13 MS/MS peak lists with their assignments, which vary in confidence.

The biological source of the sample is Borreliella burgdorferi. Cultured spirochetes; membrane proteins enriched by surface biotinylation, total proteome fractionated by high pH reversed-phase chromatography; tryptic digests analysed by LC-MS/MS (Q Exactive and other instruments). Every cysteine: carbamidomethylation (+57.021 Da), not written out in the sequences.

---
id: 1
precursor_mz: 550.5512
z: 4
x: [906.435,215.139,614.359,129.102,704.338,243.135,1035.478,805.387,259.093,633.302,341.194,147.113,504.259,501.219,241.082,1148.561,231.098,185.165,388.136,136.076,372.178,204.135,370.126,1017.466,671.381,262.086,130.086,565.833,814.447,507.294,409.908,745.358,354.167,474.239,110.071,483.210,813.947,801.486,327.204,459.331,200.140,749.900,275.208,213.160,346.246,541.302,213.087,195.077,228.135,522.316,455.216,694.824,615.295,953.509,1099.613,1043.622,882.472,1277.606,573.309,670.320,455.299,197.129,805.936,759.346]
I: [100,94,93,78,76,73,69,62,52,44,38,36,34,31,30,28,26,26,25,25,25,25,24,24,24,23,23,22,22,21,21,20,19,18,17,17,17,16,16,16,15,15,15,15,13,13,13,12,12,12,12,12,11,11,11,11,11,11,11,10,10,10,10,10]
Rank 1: VLNM(ox)VN(deam)GLNPSNKDQVLAKK
Reliability: 98%
Peak assignments: 129.102 = y1-H2O, 130.086 = y1-NH3, 147.113 = y1, 185.165 = a2, 213.160 = b2, 275.208 = y2, 327.204 = b3, 346.246 = y3, 409.908 = y11³⁺, 459.331 = y4, 474.239 = b4, 522.316 = y9²⁺, 565.833 = y10²⁺, 573.309 = b5, 614.359 = y11²⁺, 670.320 = b6-H2O, 671.381 = y12²⁺, 745.358 = b7, 801.486 = y7, 813.947 = y15²⁺, 814.447 = y15²⁺ iso1, 1043.622 = y9

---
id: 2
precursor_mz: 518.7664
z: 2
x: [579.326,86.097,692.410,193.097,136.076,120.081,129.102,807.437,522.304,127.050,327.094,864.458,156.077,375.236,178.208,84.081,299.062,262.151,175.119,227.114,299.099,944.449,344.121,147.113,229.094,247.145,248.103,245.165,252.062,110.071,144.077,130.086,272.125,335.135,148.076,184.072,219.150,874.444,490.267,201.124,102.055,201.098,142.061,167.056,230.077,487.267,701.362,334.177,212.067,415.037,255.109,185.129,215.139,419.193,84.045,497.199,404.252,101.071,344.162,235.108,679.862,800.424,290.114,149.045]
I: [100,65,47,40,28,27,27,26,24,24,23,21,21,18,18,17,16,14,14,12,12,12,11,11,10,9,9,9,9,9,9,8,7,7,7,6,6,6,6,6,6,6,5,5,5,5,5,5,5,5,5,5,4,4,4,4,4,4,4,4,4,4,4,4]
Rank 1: unassigned

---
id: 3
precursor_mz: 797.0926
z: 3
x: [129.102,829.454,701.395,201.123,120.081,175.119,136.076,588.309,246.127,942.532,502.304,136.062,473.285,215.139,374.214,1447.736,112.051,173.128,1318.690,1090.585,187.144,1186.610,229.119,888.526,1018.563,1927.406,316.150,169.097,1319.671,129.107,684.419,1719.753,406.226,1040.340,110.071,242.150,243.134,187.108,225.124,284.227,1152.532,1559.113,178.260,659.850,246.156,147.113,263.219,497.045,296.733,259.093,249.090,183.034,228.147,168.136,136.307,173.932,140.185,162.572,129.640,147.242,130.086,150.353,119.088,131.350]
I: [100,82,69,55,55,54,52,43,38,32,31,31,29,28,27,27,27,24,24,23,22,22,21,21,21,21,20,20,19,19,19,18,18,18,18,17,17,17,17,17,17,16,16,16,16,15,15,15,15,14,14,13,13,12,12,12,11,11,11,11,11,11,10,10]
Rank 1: no confident match

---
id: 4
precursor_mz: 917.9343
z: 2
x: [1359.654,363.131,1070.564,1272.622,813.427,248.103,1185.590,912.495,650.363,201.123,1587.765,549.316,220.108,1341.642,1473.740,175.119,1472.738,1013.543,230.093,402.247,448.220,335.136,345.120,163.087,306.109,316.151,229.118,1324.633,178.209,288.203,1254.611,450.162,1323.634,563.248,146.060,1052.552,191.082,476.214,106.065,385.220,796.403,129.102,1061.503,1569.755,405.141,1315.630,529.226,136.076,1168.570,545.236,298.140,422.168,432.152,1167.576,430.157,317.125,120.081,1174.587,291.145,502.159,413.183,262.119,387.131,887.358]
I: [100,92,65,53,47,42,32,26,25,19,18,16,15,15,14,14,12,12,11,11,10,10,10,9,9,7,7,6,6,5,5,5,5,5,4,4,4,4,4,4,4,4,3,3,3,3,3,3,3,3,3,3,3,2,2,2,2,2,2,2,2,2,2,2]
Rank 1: (ac)-W(ox)DISSDGTVYTFNLR as its M+3 isotope
Reliability: 99%
Peak assignments: 120.081 = immonium F, 136.076 = immonium Y, 175.119 = y1, 201.123 = int IS, 229.118 = int DI, 262.119 = int FN, 288.203 = y2, 298.140 = int DIS-H2O, 316.151 = int DIS, 385.220 = y3-NH3, 402.247 = y3, 549.316 = y4, 650.363 = y5, 796.403 = y6-NH3, 813.427 = y6, 912.495 = y7, 1013.543 = y8, 1052.552 = y9-H2O, 1070.564 = y9, 1167.576 = y10-H2O, 1168.570 = y10-NH3, 1185.590 = y10, 1254.611 = y11-H2O, 1272.622 = y11, 1341.642 = y12-H2O, 1359.654 = y12, 1472.738 = y13, 1473.740 = y13 iso1, 1569.755 = y14-H2O, 1587.765 = y14

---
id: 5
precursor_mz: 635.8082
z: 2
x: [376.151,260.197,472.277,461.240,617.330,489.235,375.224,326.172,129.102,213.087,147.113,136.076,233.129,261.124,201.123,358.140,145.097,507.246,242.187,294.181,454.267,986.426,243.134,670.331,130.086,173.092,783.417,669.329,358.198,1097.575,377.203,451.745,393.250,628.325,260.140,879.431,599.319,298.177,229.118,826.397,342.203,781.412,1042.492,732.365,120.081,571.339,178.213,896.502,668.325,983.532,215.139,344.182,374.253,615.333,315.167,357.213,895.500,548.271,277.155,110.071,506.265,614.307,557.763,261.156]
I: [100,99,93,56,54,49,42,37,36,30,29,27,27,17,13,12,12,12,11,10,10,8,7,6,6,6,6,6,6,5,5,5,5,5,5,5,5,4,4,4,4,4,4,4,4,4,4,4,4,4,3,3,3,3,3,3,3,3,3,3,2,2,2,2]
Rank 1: VEYNDQFN(deam)IK
Reliability: 85%
Peak assignments: 120.081 = immonium F, 129.102 = y1-H2O, 130.086 = y1-NH3, 136.076 = immonium Y, 147.113 = y1, 201.123 = a2, 229.118 = b2, 242.187 = y2-H2O, 260.197 = y2, 357.213 = y3-H2O, 358.140 = int NDQ, 358.198 = y3-NH3, 375.224 = y3, 1042.492 = y8

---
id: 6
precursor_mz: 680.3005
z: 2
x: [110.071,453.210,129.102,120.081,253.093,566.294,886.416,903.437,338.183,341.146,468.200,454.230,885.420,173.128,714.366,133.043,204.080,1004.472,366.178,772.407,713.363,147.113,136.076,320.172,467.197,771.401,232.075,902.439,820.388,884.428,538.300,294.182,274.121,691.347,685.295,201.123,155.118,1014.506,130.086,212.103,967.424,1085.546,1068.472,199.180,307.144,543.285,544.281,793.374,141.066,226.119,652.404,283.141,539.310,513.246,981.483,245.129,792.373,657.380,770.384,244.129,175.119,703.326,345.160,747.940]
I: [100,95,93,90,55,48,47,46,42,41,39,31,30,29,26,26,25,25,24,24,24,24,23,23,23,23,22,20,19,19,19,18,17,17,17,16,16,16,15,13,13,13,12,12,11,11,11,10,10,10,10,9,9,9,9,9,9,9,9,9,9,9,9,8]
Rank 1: GSFTM(ox)EFSYFK
Reliability: 99%
Peak assignments: 120.081 = immonium F, 129.102 = y1-H2O, 130.086 = y1-NH3, 136.076 = immonium Y, 147.113 = y1, 274.121 = b3-H2O, 294.182 = y2, 544.281 = y4, 691.347 = y5, 820.388 = y6, 903.437 = y7-CH4SO, 967.424 = y7, 1004.472 = y8-CH4SO, 1068.472 = y8

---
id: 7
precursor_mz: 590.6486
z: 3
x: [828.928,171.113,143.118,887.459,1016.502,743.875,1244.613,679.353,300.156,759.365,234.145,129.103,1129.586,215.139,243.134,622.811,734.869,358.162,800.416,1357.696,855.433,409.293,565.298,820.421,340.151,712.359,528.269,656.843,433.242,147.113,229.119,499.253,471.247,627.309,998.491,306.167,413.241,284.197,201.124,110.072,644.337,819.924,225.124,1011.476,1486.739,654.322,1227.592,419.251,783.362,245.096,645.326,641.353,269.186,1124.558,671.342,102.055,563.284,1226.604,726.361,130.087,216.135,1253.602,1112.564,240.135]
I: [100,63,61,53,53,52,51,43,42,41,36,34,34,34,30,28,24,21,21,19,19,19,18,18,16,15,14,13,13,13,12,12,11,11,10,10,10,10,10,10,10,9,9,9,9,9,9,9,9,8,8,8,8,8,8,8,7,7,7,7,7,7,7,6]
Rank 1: unidentified

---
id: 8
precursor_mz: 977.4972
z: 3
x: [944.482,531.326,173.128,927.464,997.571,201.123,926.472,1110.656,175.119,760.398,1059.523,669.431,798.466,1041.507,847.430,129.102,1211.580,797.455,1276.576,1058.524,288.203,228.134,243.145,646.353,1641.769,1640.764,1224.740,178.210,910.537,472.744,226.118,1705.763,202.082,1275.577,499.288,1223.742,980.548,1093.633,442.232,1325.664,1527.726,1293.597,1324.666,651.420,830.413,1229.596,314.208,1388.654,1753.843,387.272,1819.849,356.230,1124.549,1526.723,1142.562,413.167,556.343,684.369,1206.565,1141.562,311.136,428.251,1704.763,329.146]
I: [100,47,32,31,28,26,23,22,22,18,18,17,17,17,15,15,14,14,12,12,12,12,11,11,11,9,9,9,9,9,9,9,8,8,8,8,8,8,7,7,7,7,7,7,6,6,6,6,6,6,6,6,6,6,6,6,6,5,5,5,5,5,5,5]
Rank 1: no peptide assigned

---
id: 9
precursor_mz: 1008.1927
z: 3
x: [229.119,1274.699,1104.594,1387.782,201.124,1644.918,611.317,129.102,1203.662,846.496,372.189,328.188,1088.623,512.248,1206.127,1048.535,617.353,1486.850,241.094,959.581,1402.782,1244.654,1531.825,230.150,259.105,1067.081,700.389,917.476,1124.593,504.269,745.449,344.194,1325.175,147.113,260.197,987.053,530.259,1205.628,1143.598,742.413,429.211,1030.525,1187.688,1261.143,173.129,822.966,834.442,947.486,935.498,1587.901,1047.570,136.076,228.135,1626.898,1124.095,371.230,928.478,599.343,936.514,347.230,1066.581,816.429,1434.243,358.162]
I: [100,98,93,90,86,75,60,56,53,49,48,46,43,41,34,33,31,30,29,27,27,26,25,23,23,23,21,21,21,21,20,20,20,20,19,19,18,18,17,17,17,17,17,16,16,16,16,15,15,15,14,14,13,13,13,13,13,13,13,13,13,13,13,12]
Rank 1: (ac)-ITVQQYDSNGTKLEGSAVEITKLDEIK as its M+1 isotope
Reliability: 80%
Could also be: (ac)-ITVQQYDSN(deam)GTKLEGSAVEITKLDEIK [15%]
Peak assignments for the leading candidate: 129.102 = y1-H2O, 136.076 = immonium Y, 147.113 = y1, 241.094 = int SNG-H2O, 259.105 = int SNG, 260.197 = y2, 358.162 = int LDE, 371.230 = y3-H2O, 504.269 = y4, 599.343 = y5-H2O, 617.353 = y5, 745.449 = y6, 822.966 = y15²⁺, 846.496 = y7, 959.581 = y8, 1066.581 = y20²⁺, 1067.081 = y20²⁺ iso1, 1088.623 = y9, 1124.095 = y21²⁺, 1124.593 = y21²⁺ iso1, 1187.688 = y10, 1205.628 = y22²⁺, 1206.127 = y22²⁺ iso1, 1261.143 = y23-NH3²⁺, 1325.175 = y24-NH3²⁺, 1402.782 = y13, 1531.825 = y14, 1626.898 = y15-H2O, 1644.918 = y15

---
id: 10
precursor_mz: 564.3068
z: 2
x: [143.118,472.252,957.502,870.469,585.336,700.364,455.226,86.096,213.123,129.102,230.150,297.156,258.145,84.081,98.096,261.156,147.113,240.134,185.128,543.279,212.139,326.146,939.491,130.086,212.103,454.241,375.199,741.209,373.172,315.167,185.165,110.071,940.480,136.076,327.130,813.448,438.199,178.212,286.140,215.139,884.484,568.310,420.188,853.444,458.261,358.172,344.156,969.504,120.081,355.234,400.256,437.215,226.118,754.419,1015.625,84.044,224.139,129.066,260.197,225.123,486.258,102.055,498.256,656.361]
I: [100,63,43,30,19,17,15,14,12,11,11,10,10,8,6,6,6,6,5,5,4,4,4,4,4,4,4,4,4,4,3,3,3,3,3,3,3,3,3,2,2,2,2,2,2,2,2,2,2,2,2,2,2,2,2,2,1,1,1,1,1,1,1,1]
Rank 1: (ac)-KSGIN(deam)NNPKI
Reliability: 50%
Could also be: (ac)-KSIGN(deam)NNPKI [20%]
Peak assignments for the leading candidate: 84.081 = immonium K-NH3, 86.096 = immonium L/I, 143.118 = a1, 212.103 = int NP, 230.150 = a2, 240.134 = b2-H2O, 258.145 = b2, 260.197 = y2, 286.140 = int GIN(deam), 297.156 = b3-H2O, 315.167 = b3, 326.146 = int NNP, 373.172 = int SGIN(deam), 454.241 = int NNPK, 543.279 = b5, 568.310 = y5-NH3, 585.336 = y5, 700.364 = y6, 813.448 = y7, 853.444 = y8-NH3, 870.469 = y8, 939.491 = y9-H2O, 940.480 = y9-NH3, 957.502 = y9

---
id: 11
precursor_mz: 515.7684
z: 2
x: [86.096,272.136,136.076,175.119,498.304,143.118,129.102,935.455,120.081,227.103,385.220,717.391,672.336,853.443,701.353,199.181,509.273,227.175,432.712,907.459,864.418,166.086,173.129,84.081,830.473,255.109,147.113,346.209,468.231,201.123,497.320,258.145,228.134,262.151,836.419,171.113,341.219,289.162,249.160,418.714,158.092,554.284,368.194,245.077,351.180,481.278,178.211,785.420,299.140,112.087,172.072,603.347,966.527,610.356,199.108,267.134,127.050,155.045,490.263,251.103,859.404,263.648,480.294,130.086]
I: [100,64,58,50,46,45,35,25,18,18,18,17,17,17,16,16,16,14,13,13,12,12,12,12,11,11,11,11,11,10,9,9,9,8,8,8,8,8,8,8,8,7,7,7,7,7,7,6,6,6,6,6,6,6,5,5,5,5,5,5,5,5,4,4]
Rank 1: none found

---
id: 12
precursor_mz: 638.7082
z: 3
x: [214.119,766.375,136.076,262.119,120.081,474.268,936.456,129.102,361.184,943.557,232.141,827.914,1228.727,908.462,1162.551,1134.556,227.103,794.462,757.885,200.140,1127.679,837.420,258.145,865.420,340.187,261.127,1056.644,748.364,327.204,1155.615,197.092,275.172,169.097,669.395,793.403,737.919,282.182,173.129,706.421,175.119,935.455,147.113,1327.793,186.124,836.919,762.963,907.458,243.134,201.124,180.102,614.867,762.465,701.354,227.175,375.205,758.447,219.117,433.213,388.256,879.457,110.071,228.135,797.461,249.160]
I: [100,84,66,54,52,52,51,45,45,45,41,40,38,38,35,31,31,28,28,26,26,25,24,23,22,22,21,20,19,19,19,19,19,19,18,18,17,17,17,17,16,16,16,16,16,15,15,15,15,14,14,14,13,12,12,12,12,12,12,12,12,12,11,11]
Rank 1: VNILM(ox)VTAIGKQELIQK
Reliability: 99%
Peak assignments: 129.102 = y1-H2O, 147.113 = y1, 186.124 = a2, 197.092 = b2-NH3, 214.119 = b2, 258.145 = y2-NH3, 275.172 = y2, 327.204 = b3, 388.256 = y3, 614.867 = y11²⁺, 737.919 = y13²⁺, 758.447 = y6, 762.465 = y14-CH4SO²⁺, 762.963 = y14-CH4SO²⁺ iso1, 794.462 = y14²⁺, 943.557 = y8, 1056.644 = y9, 1127.679 = y10, 1228.727 = y11, 1327.793 = y12

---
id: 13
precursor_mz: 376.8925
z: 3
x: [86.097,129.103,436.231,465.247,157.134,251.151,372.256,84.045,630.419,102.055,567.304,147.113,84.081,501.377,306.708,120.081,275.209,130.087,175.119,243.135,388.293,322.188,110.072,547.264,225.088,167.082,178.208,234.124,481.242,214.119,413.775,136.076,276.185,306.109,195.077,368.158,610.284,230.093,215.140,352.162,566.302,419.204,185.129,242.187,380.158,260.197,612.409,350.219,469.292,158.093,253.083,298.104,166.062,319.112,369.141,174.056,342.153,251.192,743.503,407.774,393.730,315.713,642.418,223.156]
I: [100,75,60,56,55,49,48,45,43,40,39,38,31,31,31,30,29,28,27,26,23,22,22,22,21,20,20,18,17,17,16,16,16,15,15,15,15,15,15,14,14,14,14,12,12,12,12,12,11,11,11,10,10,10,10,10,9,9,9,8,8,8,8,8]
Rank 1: (ac)-NEVIEIIKK as its M+1 isotope
Reliability: 80%
Could also be: (ac)-N(deam)EVIEIIKK [10%]
Peak assignments for the leading candidate: 84.045 = immonium E-H2O, 84.081 = immonium K-NH3, 86.097 = immonium L/I, 102.055 = immonium E, 129.103 = y1-H2O, 130.087 = y1-NH3, 147.113 = y1, 251.192 = y4²⁺, 275.209 = y2, 306.708 = y5-H2O²⁺, 315.713 = y5²⁺, 372.256 = y6²⁺, 388.293 = y3, 501.377 = y4, 612.409 = y5-H2O, 630.419 = y5, 743.503 = y6